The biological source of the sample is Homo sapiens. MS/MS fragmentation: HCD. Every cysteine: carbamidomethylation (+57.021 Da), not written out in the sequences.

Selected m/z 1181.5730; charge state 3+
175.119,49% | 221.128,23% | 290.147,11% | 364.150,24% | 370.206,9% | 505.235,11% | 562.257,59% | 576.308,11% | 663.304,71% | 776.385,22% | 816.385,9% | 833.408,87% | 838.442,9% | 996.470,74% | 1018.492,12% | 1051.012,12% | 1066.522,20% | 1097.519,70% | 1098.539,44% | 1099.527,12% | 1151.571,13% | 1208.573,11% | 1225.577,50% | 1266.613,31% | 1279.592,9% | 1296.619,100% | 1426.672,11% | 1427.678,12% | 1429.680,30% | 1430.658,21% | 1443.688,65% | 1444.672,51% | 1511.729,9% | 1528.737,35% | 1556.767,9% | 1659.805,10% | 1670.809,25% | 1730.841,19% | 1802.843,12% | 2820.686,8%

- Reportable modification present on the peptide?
  Negative.

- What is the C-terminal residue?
  Residue: arginine (R).

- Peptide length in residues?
  Peptide length = 32 residues.

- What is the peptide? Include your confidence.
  {"TFDVNNPLHLDYVMAAANLFAQTYGLTGSQDR": "very strong"}

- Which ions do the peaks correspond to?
  m/z 175.12: y1
m/z 221.13: a2
m/z 290.15: y2
m/z 364.15: b3
m/z 370.21: int(AANL)
m/z 505.24: y4
m/z 562.26: y5
m/z 663.30: y6
m/z 776.39: y7
m/z 816.39: y8-NH3
m/z 833.41: y8
m/z 996.47: y9
m/z 1097.52: y10
m/z 1151.57: b10
m/z 1225.58: y11
m/z 1266.61: b11
m/z 1279.59: y12-NH3
m/z 1296.62: y12
m/z 1426.67: y13-NH3
m/z 1427.68: y13-NH3 M+1
m/z 1429.68: b12
m/z 1443.69: y13
m/z 1511.73: b13-NH3
m/z 1528.74: b13
m/z 1556.77: y14
m/z 1670.81: y15

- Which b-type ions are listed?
  b3, b10, b11, b12 and b13.